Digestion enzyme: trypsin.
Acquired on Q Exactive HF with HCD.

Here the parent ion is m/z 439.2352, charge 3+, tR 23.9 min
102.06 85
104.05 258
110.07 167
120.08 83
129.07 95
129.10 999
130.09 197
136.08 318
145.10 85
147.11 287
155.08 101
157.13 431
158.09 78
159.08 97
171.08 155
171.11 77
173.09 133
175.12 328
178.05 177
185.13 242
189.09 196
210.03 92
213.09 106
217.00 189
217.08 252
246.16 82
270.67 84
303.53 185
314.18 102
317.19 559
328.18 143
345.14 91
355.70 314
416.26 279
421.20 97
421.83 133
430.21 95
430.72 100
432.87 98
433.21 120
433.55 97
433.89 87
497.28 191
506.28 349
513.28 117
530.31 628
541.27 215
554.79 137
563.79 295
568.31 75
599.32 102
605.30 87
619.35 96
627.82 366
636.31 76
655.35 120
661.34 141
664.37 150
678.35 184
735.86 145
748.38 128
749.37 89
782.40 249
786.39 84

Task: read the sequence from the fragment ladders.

Precursor m/z = 439.2352, charge = 3+, neutral mass = 1314.684 Da.

The y ions, taken from the C-terminus, build up from water plus a proton (19.018):
y1 175.12: +156.10 = R
y2 246.16: +71.04 = A
y3 317.19: +71.03 = A
y4 416.26: +99.07 = V
y5 530.31: +114.05 = N
y6 661.34: +131.03 = M
y7 748.38: +87.04 = S
From the last y ion to the intact peptide (MH+): 567.31 = an open gap

b-ion series, N-terminus onward, starting at 1.007 (a proton):
b 497.28: +496.27 = an open gap
b 568.31: +71.03 = A
b 655.35: +87.04 = S
b 786.39: +131.04 = M

Putting the steps together: [496.27 Da]ASMNVAAR. This is not a full sequence.

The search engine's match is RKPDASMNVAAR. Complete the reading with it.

RKPD weighs 496.276, for the gap of 496.27.
Whole peptide: calculated 1314.683 Da, measured 1314.684.

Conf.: 0.99
Assignments: {"104.05": "Imm-M", "158.09": "y1-NH3", "175.12": "y1", "246.16": "y2", "317.19": "y3", "328.18": "b6 2+", "416.26": "y4", "433.55": "prec-NH3 3+", "497.28": "b4", "513.28": "y5-NH3", "530.31": "y5", "568.31": "b5", "655.35": "b6", "661.34": "y6", "748.38": "y7", "786.39": "b7"}